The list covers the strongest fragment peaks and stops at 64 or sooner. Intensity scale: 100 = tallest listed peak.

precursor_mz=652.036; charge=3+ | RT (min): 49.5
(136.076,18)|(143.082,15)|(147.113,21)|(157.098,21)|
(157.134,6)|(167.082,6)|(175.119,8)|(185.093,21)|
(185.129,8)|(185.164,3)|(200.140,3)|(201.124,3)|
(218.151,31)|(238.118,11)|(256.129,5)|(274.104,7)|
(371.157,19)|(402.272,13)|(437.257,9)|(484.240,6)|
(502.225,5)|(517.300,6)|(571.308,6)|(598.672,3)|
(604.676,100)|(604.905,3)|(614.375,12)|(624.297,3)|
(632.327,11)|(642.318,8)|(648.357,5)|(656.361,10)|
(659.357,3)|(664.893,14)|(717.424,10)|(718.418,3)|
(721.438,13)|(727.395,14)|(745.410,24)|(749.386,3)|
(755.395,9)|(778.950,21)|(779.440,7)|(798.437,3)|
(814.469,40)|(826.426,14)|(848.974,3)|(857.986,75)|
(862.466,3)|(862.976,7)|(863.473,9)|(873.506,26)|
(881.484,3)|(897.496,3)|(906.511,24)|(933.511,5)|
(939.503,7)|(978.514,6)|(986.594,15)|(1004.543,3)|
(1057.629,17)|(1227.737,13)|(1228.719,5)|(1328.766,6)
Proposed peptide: AAPSADLTGLAIKLDDAIAK, probability 99%
Molecular formula: C86H148N22O29
Calculated mass: 1953.0783 Da
Backbone bonds with an ion: 16 of 19
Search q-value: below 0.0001
Precursor neutral mass: 1953.086 Da
Residues the ladder does not order: G9-L10, A17-I18
Peak assignments:
- 604.676: y_18+++
- 857.986: y_17++
- 814.469: y_16++
- 218.151: y_2
- 873.506: y_8
- 906.511: y_18++
- 745.410: y_7
- 185.093: internal PS
- 157.098: internal PS-CO
- 778.950: y_15++
- 147.113: y_1
- 371.157: internal PSAD
- 1057.629: y_10
- 986.594: y_9
- 143.082: b_2
- 727.395: y_7-H2O
- 664.893: y_13++
- 721.438: y_14++
- 402.272: y_4
- 1227.737: y_12
- 614.375: y_12++
- 238.118: internal APS-H2O
- 632.327: y_6
- 437.257: y_8++
- 185.129: internal LA
- 274.104: internal SAD
- 517.300: y_5
- 167.082: internal PS-H2O
- 484.240: internal PSADL
- 157.134: internal LA-CO
- 933.511: y_19-NH3++
- 256.129: internal APS
- 848.974: y_17-H2O++
- 201.124: y_2-NH3
- 200.140: y_2-H2O

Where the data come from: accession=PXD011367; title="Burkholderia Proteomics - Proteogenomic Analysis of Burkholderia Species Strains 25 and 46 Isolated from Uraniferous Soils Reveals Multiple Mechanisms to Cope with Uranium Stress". The material is from Burkholderia sp. H5.7(2011). Proteins were subjected to digestion with trypsin. Which instrument? Q Exactive.